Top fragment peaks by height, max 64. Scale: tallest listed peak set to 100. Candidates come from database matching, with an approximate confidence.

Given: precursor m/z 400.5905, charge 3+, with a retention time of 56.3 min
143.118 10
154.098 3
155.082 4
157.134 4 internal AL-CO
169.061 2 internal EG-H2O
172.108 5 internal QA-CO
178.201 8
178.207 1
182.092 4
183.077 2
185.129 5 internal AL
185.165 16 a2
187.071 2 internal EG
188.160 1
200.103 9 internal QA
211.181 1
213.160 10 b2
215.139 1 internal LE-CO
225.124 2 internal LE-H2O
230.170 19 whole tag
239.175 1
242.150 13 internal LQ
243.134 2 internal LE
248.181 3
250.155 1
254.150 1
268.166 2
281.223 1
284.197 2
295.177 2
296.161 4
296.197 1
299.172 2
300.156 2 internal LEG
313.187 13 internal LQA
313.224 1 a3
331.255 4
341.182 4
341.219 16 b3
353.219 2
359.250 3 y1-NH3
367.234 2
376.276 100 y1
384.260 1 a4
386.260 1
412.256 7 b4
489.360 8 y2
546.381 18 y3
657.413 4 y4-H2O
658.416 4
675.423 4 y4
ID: VLQALEGLK[TMT6plex], 99%
Mass error: +0.7 ppm; Bonds covered: 7 of 8; From protein: Small ribosomal subunit protein eS19 (Rps19, Q9CZX8); Residues: 103-111; Species: Mus musculus; Order taken from the database: V1-L2

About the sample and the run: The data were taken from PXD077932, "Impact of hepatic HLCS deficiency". organism=Mus musculus. Digestion of the proteins employed trypsin. Setup: Orbitrap Fusion Lumos, HCD.